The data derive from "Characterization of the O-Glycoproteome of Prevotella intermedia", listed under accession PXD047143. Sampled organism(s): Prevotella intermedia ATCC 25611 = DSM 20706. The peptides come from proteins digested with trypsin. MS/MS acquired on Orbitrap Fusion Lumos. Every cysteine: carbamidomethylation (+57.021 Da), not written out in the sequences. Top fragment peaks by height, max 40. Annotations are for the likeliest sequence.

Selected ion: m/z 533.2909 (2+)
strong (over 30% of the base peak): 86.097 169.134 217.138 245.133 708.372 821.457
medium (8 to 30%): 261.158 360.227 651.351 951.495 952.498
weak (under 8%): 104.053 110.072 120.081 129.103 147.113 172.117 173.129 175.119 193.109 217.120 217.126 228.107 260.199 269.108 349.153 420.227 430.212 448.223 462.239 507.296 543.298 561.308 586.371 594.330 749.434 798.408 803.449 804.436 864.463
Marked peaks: y1 = 147.113 | y2 = 261.158 | y3 = 360.227 | y4 = 507.296 | y5 = 594.330 | y6 = 651.351 | y7 = 708.372 | y8 = 821.457 | y9 = 952.498 | b2 = 245.133 | y1-H2O = 129.103 | y8-H2O = 803.449 | y8-NH3 = 804.436 | a2 = 217.138 | GGSF internal = 349.153 | SFVN internal = 448.223 | Imm-L/I = 86.097 | Imm-M = 104.053 | Imm-F = 120.081
Potential peptides:
1. IMLGGSFVNK (near certain, 99%)
Elemental formula: C48H80N12O13S; Calculated monoisotopic mass: 1064.5689 Da; Intensity explained: 77%; Precursor neutral mass: 1064.567 Da; Order not fixed by the main ion series: none